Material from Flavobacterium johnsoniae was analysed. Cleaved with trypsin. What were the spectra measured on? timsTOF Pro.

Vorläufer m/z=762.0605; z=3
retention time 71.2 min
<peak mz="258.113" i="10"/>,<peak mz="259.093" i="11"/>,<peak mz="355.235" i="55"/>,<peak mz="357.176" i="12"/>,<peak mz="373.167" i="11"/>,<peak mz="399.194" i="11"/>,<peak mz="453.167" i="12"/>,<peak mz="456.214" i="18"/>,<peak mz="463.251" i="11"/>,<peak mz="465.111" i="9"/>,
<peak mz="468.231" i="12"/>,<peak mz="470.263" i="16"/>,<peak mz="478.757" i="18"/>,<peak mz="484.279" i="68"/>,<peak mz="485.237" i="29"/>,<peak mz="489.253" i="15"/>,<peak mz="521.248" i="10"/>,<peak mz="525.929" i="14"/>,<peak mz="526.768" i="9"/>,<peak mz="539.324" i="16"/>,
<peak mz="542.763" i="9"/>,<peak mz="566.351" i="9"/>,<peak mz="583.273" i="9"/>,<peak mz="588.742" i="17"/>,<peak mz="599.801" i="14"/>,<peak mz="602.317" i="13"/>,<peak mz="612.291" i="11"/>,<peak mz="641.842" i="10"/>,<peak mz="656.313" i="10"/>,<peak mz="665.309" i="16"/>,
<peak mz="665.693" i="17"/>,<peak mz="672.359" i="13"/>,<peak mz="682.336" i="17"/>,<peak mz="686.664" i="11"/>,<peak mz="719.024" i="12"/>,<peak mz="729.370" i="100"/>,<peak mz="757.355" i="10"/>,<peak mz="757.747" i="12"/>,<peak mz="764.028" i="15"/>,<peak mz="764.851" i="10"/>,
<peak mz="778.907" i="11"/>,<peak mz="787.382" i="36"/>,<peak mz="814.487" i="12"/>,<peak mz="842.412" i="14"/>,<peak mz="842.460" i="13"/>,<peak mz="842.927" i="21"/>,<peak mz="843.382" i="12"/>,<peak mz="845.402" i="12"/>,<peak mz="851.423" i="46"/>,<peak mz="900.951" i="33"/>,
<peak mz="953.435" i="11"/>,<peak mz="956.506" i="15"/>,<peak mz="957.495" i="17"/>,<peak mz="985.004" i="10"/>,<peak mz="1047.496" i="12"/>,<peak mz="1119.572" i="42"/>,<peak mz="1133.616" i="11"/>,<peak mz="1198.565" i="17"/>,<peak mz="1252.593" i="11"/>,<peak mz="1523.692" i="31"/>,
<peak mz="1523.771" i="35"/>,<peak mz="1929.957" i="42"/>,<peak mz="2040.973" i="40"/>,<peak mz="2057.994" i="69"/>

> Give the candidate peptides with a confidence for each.
IIQEVQPDEIYNLGAMSHVK
Reliability: 0.99

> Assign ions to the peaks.
672.359 (y(6)), 729.370 (y(7)), 842.460 (y(8)), 956.506 (y(9)), 478.757 (y(9)(2+)), 1119.572 (y(10)), 787.382 (y(14)(2+)), 851.423 (y(15)(2+)), 900.951 (y(16)(2+)), 1929.957 (y(17)), 2057.994 (y(18)), 355.235 (b(3)), 484.279 (b(4)), 842.412 (y(15)-H2O(2+)), 2040.973 (y(18)-NH3), 357.176 (int QEV), 470.263 (int IQEV), 485.237 (int QEVQ)

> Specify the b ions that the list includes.
b3 and b4.

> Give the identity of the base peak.
The ion observed at m/z 729.370 is y(7). It represents the last 7 residues (GAMSHVK), charge 1+.